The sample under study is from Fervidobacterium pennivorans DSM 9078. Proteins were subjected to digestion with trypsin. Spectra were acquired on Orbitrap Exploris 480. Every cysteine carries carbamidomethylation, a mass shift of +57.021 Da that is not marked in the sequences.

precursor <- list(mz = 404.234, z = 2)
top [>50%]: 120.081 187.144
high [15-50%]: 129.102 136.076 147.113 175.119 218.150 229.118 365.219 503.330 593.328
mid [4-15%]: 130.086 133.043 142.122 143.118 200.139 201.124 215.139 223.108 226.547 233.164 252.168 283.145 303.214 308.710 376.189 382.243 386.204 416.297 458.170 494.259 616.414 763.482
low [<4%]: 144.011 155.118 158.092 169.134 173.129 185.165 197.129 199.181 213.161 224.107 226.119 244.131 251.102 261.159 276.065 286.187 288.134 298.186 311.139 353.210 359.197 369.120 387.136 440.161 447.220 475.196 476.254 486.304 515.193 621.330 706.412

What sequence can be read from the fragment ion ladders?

The neutral mass of the precursor (m/z 404.234, 2+) is 806.453 Da.

Beginning at water plus a proton (19.018), read the y ions from the C-terminus:
y1 147.113: +128.095 = K
y2 218.150: +71.037 = A
y3 365.219: +147.069 = F
y4 494.259: +129.040 = E
y5 593.328: +99.069 = V
y6 706.412: +113.084 = L/I
Step from the final y ion to the whole peptide (MH+): 101.05 = T

The peptide matched here is TIVEFAK; its mass is calculated as 806.454 Da. Telling L from I takes more than these masses.

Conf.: 99%
Peak identities:
* 120.081 = imm F
* 129.102 = y1-H2O
* 130.086 = y1-NH3
* 147.113 = y1
* 185.165 = internal IV-CO
* 187.144 = a2
* 197.129 = b2-H2O
* 200.139 = y2-H2O
* 201.124 = y2-NH3
* 213.161 = internal IV
* 215.139 = b2
* 218.150 = y2
* 229.118 = internal VE
* 365.219 = y3
* 376.189 = internal VEF
* 447.220 = internal VEFA
* 476.254 = y4-H2O
* 494.259 = y4
* 593.328 = y5
* 706.412 = y6